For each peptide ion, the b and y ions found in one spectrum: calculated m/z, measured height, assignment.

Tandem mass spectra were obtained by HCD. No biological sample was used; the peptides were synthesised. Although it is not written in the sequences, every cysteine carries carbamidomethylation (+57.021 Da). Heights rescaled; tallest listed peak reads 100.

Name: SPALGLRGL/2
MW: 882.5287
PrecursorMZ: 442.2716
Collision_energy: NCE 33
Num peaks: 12
132.102 1 y1
185.092 41 b2
256.129 45 b3
314.711 2 y6^2
345.224 4 y3
369.213 2 b4
398.756 23 y8^2
458.309 7 y4
515.330 95 y5
628.414 81 y6
699.451 100 y7
796.504 6 y8

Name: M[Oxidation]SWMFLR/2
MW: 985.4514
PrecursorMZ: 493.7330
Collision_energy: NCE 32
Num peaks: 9
175.119 25 y1
235.075 22 b2
288.203 15 y2
376.699 2 y5^2
421.154 15 b3
435.271 57 y3
566.312 100 y4
752.391 76 y5
839.423 39 y6

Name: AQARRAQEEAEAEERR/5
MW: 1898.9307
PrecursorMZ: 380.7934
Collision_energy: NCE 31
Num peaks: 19
166.114 24 y2^2
175.119 71 y1
200.103 8 b2
230.635 77 y3^2
292.175 8 b5^2
327.693 6 b6^2
330.675 100 y5^2
331.220 7 y2
391.723 44 b7^2
395.196 83 y6^2
427.241 4 b4
430.715 77 y7^2
456.244 89 b8^2
495.236 9 y8^2
520.765 67 b9^2
556.284 12 b10^2
559.757 6 y9^2
620.805 7 b11^2
660.342 4 y5

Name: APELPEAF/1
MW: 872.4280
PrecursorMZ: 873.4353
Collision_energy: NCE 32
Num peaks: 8
166.086 5 y1
169.097 12 b2
298.140 100 b3
411.224 26 b4
463.219 90 y4
576.303 10 y5
637.319 10 b6
708.356 7 b7